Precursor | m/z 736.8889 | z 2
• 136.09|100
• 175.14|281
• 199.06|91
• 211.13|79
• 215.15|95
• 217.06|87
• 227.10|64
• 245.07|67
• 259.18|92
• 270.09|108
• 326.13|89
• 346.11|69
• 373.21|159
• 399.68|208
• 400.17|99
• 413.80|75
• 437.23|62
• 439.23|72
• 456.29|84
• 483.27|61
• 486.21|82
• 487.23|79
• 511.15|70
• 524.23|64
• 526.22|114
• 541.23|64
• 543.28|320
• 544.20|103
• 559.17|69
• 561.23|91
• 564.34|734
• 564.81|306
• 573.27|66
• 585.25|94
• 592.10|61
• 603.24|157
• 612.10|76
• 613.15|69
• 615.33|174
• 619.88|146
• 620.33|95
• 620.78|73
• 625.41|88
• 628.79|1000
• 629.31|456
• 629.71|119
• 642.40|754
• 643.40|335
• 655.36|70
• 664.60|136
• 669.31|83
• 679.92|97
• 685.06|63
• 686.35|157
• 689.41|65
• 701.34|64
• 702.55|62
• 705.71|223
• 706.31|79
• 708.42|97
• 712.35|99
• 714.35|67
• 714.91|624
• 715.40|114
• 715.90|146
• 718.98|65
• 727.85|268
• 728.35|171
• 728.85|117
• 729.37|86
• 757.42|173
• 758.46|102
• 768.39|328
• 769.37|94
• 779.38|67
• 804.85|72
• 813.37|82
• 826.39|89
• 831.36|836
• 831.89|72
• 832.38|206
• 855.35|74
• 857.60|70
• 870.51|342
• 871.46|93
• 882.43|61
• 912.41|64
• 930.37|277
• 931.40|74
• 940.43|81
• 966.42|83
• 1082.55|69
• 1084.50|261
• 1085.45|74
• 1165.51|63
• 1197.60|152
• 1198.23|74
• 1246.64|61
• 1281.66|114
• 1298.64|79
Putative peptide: TDETRLDVPGITR, 0.99
Formula: C61H105N19O23; Matched intensity: 48%; Backbone bonds with an ion: 10 of 12; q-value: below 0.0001; Source protein: Small ribosomal subunit protein bS16 (rpsP, Q111T6); Species: Trichodesmium erythraeum; Observed mass: 1471.763 Da; Order taken from the database: T4-R5, P9-G10
Marked peaks: y1+ 175.14, b2-H2O+ 199.06, b2+ 217.06, y2-NH3+ 259.18, b3+ 346.11, y5+ 543.28, y5+ M+1 544.20, y10++ 564.34, b5-H2O+ 585.25, b5+ 603.24, y11++ 628.79, y6+ 642.40, y6+ M+1 643.40, y12++ 686.35, prec-H2O++ 727.85, y7+ 757.42, y7+ M+1 758.46, b7-H2O+ 813.37, b7+ 831.36, y8+ 870.51, y8+ M+1 871.46, b8-H2O+ 912.41, b8+ 930.37, b8+ M+1 931.40, b10+ 1084.50, b10+ M+1 1085.45, b11+ 1197.60, b12-NH3+ 1281.66, b12+ 1298.64

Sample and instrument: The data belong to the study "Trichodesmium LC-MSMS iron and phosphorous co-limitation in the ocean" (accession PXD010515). The sample was taken from Trichodesmium erythraeum IMS101. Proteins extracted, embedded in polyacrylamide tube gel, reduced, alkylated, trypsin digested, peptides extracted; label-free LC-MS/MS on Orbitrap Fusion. Conditions of this sample: strain: IMS101. Digestion: trypsin. Spectra were acquired on Orbitrap Fusion. Fragment masses are of low resolution, good to about 0.5 m/z.